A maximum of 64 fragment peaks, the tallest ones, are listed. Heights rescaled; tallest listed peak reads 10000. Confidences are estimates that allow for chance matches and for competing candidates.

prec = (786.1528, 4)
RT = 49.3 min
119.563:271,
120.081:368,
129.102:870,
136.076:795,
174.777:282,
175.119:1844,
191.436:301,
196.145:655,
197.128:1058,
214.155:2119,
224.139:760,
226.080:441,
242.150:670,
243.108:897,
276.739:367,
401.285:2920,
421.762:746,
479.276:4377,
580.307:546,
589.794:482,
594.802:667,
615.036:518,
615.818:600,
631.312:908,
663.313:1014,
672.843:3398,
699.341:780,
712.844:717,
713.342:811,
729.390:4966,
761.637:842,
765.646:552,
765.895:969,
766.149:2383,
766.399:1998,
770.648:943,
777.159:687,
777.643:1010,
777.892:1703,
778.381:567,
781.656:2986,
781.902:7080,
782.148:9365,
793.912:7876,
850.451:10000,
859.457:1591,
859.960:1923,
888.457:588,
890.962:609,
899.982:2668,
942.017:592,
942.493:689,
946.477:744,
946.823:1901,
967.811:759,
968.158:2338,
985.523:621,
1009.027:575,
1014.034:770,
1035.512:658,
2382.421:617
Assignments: 175.119 (y1); 401.285 (y3); 421.762 (y7(2+)); 479.276 (y8(2+)); 580.307 (y10(2+)); 615.818 (y11(2+)); 672.843 (y12(2+)); 729.390 (y13(2+)); 793.912 (y14(2+)); 850.451 (y15(2+)); 899.982 (y16(2+)); 242.150 (b2); 778.381 (b13(2+)); 1035.512 (b18(2+)); 224.139 (b2-H2O); 631.312 (b5-NH3); 589.794 (b10-H2O(2+)); 663.313 (b11-H2O(2+)); 712.844 (b12-H2O(2+)); 713.342 (b12-NH3(2+)); 214.155 (a2); 781.656 (precursor-H2O(4+)); 781.902 (precursor-NH3(4+)); 120.081 (Imm-F); 136.076 (Imm-Y); 782.148 (precursor-NH3(4+) M+1)
Ranking:
1. QLYKDKEFGSM(+15.99)VLELNASDDRGIDIIR | confident
Molecular formula: C136H221N37O46S | Calculated monoisotopic mass: 3140.5812 Da | Intensity explained: 68% | Bond coverage: 13 of 26 | Organism: Homo sapiens | Observed mass: 3140.582 Da

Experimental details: Sample origin: Homo sapiens. The peptides come from proteins digested with trypsin. The peptide ions were fragmented by HCD.